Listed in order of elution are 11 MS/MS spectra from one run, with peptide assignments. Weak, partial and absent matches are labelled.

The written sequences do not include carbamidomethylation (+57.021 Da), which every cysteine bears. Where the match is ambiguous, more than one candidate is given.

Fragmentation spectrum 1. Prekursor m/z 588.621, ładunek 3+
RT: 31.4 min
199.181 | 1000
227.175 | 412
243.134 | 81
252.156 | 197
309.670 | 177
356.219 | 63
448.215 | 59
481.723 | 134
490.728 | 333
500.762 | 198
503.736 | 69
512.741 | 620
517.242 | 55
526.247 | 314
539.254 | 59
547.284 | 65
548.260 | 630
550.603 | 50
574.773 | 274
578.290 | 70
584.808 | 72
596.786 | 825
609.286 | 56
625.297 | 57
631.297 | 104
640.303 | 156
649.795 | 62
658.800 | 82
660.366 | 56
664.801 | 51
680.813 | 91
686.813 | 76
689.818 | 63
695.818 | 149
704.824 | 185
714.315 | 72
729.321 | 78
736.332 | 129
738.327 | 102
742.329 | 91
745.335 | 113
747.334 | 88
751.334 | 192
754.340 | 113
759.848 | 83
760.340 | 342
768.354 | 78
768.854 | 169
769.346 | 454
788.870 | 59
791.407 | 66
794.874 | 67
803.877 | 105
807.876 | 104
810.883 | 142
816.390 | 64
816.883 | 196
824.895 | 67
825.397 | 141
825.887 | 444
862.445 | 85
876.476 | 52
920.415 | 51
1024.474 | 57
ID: ILEESPAPGLDDATRR with an aluminium ion in place of three protons (+23.958 Da); the site is not settled
Confidence in the match: 90%
Alternatives: none in contention
Protein's organism: Chaetomium thermophilum
Interpreted peaks: 252.156 y4 2+, 309.670 y5 2+, 1024.474 y9, 512.741 y9 2+, 548.260 y10 2+, 596.786 y11 2+, 640.303 y12 2+, 704.824 y13 2+, 769.346 y14 2+, 825.887 y15 2+, 227.175 b2, 356.219 b3, 503.736 y9-H2O 2+, 539.254 y10-H2O 2+, 631.297 y12-H2O 2+, 695.818 y13-H2O 2+, 760.340 y14-H2O 2+, 816.883 y15-H2O 2+, 199.181 a2, 243.134 internal LE

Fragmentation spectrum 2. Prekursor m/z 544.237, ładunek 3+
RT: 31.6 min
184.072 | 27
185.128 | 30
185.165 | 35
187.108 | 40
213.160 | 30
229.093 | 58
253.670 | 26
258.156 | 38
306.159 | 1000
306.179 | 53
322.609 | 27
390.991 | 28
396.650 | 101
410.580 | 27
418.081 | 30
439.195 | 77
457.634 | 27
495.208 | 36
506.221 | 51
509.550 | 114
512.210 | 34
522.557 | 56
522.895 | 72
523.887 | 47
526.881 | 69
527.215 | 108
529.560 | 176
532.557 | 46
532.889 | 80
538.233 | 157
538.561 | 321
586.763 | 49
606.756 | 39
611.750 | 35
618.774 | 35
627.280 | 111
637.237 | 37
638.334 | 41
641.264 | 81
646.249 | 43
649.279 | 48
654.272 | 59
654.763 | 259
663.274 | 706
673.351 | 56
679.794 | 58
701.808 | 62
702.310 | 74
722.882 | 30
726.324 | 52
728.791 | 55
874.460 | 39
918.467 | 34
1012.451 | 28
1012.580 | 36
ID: no peptide assigned

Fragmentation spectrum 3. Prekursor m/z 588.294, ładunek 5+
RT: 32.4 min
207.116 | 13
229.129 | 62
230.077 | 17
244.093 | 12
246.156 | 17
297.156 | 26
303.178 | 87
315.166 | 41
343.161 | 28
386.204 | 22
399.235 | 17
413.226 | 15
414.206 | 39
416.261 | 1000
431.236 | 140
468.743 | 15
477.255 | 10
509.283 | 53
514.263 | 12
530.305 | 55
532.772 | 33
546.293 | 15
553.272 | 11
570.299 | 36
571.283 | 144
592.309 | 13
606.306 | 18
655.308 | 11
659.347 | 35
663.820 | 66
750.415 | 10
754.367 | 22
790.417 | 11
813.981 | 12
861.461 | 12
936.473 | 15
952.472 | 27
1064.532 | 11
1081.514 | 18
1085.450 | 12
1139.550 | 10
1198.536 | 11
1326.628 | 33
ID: KLLEEHADQFDPTKVGPEGGEEVQGAR via the M+1 peak
Confidence in the match: 90%
Alternatives: none in contention
Modifications: none
Calculated mass: 2935.4312 Da
Protein's organism: Chaetomium thermophilum
Interpreted peaks: 246.156 y2, 303.178 y3, 431.236 y4, 530.305 y5, 659.347 y6, 750.415 b6, 936.473 b8, 468.743 b8 2+, 1064.532 b9, 532.772 b9 2+, 606.306 b10 2+, 1326.628 b11, 663.820 b11 2+, 1139.550 b21 2+, 229.129 y2-NH3, 413.226 y4-H2O, 414.206 y4-NH3, 655.308 b11-NH3 2+, 244.093 internal EGG

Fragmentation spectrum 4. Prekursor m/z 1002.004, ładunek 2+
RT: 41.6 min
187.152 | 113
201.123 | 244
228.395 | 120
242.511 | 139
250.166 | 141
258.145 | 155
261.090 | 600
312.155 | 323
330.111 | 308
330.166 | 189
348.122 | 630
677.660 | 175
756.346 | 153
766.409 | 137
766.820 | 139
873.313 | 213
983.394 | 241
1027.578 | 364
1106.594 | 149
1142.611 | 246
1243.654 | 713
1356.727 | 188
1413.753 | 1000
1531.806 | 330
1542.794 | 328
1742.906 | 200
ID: MESLEGLTDKQIEET[-18.0106]VAK
Confidence in the match: 15%
Alternatives: MESLEGLTDKQIE[-18.0106]ETVAK [10%]; MESLEGLTDKQIEE[-18.0106]TVAK [10%]
The fragments leave the site open.
Interpreted peaks (top candidate): 1027.578 y9, 1142.611 y10, 1243.654 y11, 1356.727 y12, 1413.753 y13, 1542.794 y14, 1742.906 y16, 261.090 b2, 348.122 b3, 201.123 y2-NH3, 330.111 b3-H2O, 312.155 internal ET[-18.0106]V, 330.166 internal ESL

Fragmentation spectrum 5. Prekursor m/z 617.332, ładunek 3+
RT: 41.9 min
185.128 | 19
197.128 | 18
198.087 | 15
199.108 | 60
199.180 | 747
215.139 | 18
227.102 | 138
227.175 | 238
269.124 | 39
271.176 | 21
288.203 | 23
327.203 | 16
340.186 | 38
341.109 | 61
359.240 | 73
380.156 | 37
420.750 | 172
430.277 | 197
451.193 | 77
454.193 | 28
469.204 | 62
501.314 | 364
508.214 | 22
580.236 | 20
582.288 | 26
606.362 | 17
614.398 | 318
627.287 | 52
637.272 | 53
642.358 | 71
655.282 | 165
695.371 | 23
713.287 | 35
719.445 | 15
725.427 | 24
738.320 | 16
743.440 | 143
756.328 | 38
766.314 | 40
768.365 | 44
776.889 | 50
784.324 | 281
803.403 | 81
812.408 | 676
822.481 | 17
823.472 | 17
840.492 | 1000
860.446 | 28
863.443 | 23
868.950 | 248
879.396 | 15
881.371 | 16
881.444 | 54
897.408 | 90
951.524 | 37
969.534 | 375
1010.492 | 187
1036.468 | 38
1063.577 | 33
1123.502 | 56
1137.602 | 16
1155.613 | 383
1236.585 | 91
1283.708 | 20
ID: LLAN[-17.0265]GDKWEPELAAAIR
Confidence in the match: 70%
Alternatives: none in contention
Interpreted peaks: 288.203 y2, 359.240 y3, 430.277 y4, 501.314 y5, 614.398 y6, 743.440 y7, 840.492 y8, 420.750 y8 2+, 969.534 y9, 1155.613 y10, 1283.708 y11, 642.358 y11 2+, 776.889 y14 2+, 812.408 y15 2+, 868.950 y16 2+, 227.175 b2, 695.371 b7, 881.444 b8, 1010.492 b9, 1236.585 b11, 271.176 y2-NH3, 725.427 y7-H2O, 822.481 y8-H2O, 823.472 y8-NH3, 951.524 y9-H2O, 1137.602 y10-H2O, 803.403 y15-H2O 2+, 863.443 b8-H2O, 199.180 a2, 185.128 internal LA, 199.108 internal EP-CO, 227.102 internal EP, 327.203 internal LAAA, 340.186 internal PEL, 341.109 internal AN[-17.0265]GD

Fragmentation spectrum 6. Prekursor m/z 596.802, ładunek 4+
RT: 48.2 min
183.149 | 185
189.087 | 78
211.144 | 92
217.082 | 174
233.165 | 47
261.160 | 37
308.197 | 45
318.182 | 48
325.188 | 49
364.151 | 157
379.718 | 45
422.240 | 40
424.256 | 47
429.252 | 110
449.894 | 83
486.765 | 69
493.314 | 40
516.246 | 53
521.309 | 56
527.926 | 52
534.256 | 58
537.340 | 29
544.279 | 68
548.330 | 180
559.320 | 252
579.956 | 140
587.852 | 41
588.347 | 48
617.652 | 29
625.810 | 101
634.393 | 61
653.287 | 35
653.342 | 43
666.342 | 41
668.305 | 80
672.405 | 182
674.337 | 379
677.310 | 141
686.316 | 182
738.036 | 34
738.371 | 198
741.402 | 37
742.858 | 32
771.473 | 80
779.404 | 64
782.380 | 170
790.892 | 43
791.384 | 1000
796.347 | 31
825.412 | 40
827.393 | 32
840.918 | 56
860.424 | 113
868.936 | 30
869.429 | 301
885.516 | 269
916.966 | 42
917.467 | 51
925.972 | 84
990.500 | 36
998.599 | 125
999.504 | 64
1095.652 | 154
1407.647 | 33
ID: unassigned

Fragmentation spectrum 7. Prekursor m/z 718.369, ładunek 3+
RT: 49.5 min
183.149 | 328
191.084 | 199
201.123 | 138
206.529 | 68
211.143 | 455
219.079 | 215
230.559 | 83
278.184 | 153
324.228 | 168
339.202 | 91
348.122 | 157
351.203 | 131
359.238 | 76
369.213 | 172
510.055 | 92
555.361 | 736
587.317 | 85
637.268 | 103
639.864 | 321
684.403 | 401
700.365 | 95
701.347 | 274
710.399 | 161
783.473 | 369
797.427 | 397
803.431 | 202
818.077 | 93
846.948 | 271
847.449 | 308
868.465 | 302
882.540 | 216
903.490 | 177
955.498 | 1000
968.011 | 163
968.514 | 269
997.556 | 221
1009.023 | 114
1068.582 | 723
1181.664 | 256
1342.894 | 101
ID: M[+15.9949]AEISPALAAYDVVEPVALR, carrying a sodium ion in place of a proton (+21.982 Da) at an undetermined site
Confidence in the match: 40%
Alternatives: none in contention
Interpreted peaks: 359.238 y3, 555.361 y5, 278.184 y5 2+, 684.403 y6, 783.473 y7, 882.540 y8, 803.431 y15 2+, 846.948 y16 2+, 903.490 y17 2+, 968.011 y18 2+, 219.079 b2, 348.122 b3, 191.084 a2, 369.213 internal ISPA, 587.317 internal PALAAY, 847.449 y16 2+ isotope, 968.514 y18 2+ isotope

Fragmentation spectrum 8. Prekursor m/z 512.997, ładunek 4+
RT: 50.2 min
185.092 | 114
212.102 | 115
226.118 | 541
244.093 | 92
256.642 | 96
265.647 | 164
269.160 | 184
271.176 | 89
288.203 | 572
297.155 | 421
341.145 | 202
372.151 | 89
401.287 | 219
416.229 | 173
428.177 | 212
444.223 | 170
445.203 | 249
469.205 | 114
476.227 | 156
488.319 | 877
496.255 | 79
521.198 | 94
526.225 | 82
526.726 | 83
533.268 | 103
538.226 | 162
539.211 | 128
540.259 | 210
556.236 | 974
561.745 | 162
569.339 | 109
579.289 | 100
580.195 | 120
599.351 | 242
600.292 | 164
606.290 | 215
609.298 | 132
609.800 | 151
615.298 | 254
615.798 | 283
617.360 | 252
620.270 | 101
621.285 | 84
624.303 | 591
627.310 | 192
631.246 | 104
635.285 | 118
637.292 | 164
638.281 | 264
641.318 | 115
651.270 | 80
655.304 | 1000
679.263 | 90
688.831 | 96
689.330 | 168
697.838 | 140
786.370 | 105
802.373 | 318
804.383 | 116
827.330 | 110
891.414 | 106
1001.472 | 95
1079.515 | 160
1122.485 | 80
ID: SPNEQVFPAGAFYESILR plus an aluminium ion in place of three protons (+23.958 Da), site not determined
Confidence in the match: 90%
Alternatives: none in contention
Protein's organism: Chaetomium thermophilum
Interpreted peaks: 288.203 y2, 401.287 y3, 488.319 y4, 641.318 y5, 804.383 y6, 476.227 y7 2+, 1079.515 y9, 540.259 y9 2+, 624.303 y11 2+, 697.838 y12 2+, 185.092 b2, 428.177 b4, 556.236 b5, 655.304 b6, 802.373 b7, 271.176 y2-NH3, 786.370 y6-H2O, 615.298 y11-H2O 2+, 688.831 y12-H2O 2+, 689.330 y12-NH3 2+, 538.226 b5-H2O, 539.211 b5-NH3, 637.292 b6-H2O, 638.281 b6-NH3, 627.310 a6, 212.102 internal PN, 226.118 internal PAG, 244.093 internal NE, 297.155 internal PAGA, 341.145 internal PNE, 372.151 internal NEQ, 444.223 internal PAGAF, 469.205 internal PNEQ, 615.798 y11-H2O 2+ isotope

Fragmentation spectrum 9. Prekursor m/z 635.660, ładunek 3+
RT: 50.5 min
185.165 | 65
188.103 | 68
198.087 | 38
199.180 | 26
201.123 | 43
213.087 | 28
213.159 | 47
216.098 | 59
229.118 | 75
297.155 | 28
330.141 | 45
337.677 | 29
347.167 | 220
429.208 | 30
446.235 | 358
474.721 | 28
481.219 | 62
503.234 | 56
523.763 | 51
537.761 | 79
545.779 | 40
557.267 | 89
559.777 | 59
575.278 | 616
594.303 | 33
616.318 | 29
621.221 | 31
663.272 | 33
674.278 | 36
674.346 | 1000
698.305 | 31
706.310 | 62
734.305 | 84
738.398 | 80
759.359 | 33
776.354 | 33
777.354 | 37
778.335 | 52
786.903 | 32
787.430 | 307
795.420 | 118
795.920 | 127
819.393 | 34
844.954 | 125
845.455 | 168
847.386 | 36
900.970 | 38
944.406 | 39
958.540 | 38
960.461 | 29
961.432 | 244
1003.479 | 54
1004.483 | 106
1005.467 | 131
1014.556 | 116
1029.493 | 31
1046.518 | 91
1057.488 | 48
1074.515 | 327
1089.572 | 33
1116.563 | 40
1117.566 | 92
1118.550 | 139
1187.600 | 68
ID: NTVNPDIIGGLIVEVGDR, carrying an aluminium ion in place of three protons (+23.958 Da) at an undetermined site
Confidence in the match: 90%
Alternatives: none in contention
Protein's organism: Chaetomium thermophilum
Interpreted peaks: 347.167 y3, 446.235 y4, 575.278 y5, 674.346 y6, 337.677 y6 2+, 787.430 y7, 1014.556 y10, 216.098 b2, 429.208 b4, 778.335 b7, 1005.467 b10, 1118.550 b11, 330.141 y3-NH3, 557.267 y5-H2O, 786.903 y15-H2O 2+, 198.087 b2-H2O, 297.155 b3-H2O, 188.103 a2, 185.165 internal IV-CO, 201.123 internal TV, 213.159 internal IV, 229.118 internal VE

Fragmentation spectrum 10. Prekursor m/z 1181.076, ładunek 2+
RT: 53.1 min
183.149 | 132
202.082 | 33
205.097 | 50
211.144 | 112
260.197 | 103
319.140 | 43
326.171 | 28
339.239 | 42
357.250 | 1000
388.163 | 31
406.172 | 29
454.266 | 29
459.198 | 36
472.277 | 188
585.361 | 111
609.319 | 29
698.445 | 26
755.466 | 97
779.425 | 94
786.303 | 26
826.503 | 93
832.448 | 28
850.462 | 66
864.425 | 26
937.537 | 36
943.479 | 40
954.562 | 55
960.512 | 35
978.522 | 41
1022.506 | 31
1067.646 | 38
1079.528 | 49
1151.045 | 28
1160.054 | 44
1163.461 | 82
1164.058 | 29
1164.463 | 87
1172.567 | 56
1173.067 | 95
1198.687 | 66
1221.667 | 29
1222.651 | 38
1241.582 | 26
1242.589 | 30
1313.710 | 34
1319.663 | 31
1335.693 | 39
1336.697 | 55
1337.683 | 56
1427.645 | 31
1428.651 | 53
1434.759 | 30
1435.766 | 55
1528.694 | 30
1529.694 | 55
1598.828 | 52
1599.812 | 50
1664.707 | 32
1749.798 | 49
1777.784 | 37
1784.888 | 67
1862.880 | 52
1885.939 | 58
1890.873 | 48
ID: GFNSATGEYVDMIQAGILDPLK plus a sodium ion in place of a proton (+21.982 Da), site not determined
Confidence in the match: 90%
Alternatives: none in contention
Protein's organism: Chaetomium thermophilum
Interpreted peaks: 260.197 y2, 357.250 y3, 472.277 y4, 585.361 y5, 698.445 y6, 755.466 y7, 826.503 y8, 954.562 y9, 1067.646 y10, 1198.687 y11, 1313.710 y12, 205.097 b2, 319.140 b3, 406.172 b4, 786.303 b8, 1163.461 b11, 339.239 y3-H2O, 454.266 y4-H2O, 937.537 y9-NH3, 779.425 y14-H2O 2+, 388.163 b4-H2O, 459.198 b5-H2O, 1172.567 precursor-NH3 2+, 183.149 internal PL-CO, 202.082 internal NS, 211.144 internal PL, 326.171 internal LDP, 1164.463 b11 isotope, 1173.067 precursor-NH3 2+ isotope

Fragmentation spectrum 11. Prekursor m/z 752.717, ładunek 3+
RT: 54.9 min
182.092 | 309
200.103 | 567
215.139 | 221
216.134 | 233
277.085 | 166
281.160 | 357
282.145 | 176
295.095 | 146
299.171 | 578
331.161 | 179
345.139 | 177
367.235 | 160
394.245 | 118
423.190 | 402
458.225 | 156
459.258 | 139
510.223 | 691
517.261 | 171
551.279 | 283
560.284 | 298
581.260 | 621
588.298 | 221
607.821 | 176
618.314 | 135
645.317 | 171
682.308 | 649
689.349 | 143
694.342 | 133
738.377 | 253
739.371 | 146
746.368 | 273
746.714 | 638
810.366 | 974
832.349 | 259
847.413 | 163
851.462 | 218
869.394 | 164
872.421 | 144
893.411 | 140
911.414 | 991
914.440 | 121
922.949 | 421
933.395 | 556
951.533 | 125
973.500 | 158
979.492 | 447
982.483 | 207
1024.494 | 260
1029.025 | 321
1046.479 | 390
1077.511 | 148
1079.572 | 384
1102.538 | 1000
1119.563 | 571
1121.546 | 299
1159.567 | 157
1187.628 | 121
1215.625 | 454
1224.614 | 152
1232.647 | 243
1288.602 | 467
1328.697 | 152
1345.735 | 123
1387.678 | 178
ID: QAVITNELVEIITGATASKEM[+15.9949] with a sodium ion in place of a proton (+21.982 Da); the site is not settled
Confidence in the match: 90%
Alternatives: none in contention
Protein's organism: Chaetomium thermophilum
Interpreted peaks: 295.095 y2, 423.190 y3, 510.223 y4, 581.260 y5, 682.308 y6, 810.366 y8, 911.414 y9, 1024.494 y10, 1288.602 y12, 1387.678 y13, 694.342 y13 2+, 872.421 y16 2+, 922.949 y17 2+, 979.492 y18 2+, 1029.025 y19 2+, 200.103 b2, 299.171 b3, 1119.563 b10, 1232.647 b11, 1345.735 b12, 277.085 y2-H2O, 517.261 y5-CH4SO, 689.349 y7-CH4SO, 746.368 y8-CH4SO, 847.413 y9-CH4SO, 893.411 y9-H2O, 560.284 y11-H2O 2+, 1224.614 y12-CH4SO, 914.440 y17-NH3 2+, 182.092 b2-H2O, 281.160 b3-H2O, 282.145 b3-NH3, 394.245 b4-H2O, 738.377 b7-H2O, 851.462 b8-H2O, 1102.538 b10-NH3, 1215.625 b11-NH3, 1328.697 b12-NH3, 746.714 precursor-H2O 3+, 215.139 internal IT, 216.134 internal SK, 331.161 internal TGAT, 345.139 internal TNE, 458.225 internal ITNE

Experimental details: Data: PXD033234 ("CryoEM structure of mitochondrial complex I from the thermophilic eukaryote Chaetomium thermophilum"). The specimen is from Thermochaetoides thermophila. Mitochondrial complex I was purified from the thermophilic fungus Chaetomium thermophilum for a cryo-EM structure study. A single proteomic run checks the protein composition of the purified complex. Sample details: material: purified mitochondrial complex I. Digest: trypsin. Precursors were fragmented using HCD; instrument: Orbitrap Fusion Lumos.